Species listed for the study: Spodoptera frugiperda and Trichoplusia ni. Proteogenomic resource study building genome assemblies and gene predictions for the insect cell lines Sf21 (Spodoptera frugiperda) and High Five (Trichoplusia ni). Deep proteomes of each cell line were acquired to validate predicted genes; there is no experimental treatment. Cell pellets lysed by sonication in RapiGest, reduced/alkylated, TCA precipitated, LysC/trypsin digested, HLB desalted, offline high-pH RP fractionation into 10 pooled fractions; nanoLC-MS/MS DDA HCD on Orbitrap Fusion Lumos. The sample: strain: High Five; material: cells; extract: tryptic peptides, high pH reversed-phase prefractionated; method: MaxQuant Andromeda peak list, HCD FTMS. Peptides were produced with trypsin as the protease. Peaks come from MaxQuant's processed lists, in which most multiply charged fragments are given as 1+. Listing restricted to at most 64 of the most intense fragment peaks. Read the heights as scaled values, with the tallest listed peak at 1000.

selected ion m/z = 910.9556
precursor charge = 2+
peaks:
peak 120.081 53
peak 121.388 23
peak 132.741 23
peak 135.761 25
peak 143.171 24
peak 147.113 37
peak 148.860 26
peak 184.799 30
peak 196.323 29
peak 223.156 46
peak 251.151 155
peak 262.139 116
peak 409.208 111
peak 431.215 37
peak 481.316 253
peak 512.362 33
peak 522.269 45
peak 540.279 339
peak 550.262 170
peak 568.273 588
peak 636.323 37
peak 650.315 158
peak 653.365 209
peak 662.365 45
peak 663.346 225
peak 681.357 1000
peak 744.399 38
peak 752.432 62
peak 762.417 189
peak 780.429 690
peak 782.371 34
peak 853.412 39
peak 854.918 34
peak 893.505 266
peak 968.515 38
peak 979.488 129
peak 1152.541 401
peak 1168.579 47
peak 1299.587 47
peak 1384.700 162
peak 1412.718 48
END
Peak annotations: 568.27: b10-NH3++ | 1152.54: b10 | 650.32: b11++ | 262.14: y2 | 409.21: y3 | 120.08: imm F | 1412.72: b12 | 1168.58: y10 | 853.41: b7 | 968.52: y8 | 147.11: y1 | 782.37: b6
Peptide call: LMDRHEALGEFIFDK
Estimated probability: 0.99
Modifications: none; Formula: C82H125N21O24S; Monoisotopic mass: 1819.8927 Da; Error: +2.2 ppm; Bonds covered: 8 of 14; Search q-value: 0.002; Order taken from the database: L1-H5, L8-E10